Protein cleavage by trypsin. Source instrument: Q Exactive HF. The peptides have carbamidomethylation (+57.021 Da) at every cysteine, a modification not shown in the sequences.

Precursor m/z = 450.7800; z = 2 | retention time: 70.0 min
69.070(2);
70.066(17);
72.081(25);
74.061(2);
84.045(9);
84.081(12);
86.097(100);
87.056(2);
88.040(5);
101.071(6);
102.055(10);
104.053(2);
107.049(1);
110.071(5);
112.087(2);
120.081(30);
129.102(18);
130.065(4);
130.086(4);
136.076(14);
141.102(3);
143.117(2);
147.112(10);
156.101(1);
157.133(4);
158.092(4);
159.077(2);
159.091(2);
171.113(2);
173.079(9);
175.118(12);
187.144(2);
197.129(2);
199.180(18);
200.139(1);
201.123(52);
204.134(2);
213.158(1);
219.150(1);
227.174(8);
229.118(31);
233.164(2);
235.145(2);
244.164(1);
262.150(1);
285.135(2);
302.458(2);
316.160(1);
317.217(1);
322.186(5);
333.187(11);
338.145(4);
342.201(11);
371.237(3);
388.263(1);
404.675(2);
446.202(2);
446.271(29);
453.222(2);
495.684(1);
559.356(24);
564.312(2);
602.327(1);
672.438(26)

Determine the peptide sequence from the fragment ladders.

The neutral mass calculated from the precursor m/z 450.7800 and charge 2+ is 899.545 Da.

Reading from the C-terminal end, the y series starts at water plus a proton (19.018):
y1 175.118: +156.100 = R
y2 262.150: +87.032 = S
y3 333.187: +71.037 = A
y4 446.271: +113.084 = L/I
y5 559.356: +113.085 = L/I
y6 672.438: +113.082 = L/I
Final y -> MH+: 228.11 = tentatively D + L/I, or E + V, order unknown

Reading from the N-terminal end, the b series starts at a proton (1.007):
b2 229.118: +228.111 = tentatively D + L/I, or E + V, or M + P, order unknown
b3 342.201: +113.083 = L/I

The steps fix <gap 228.111>LLLASR, where a mass stands for residues that they leave open. Mass does not tell L from I, so L stands for either.

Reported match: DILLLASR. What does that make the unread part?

228.111: DI, 228.111 by calculation
The peptide's calculated mass is 899.544 Da.

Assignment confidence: secure
Ions assigned:
86.097: imm(L/I)
88.040: a(1)
112.087: imm(R-17)
158.092: y(1)-17
159.077: int(AS)
175.118: y(1)
199.180: int(IL-28)
201.123: a(2)
227.174: int(IL)
229.118: b(2)
262.150: y(2)
316.160: y(3)-17
333.187: y(3)
342.201: b(3)
446.271: y(4)
559.356: y(5)
672.438: y(6)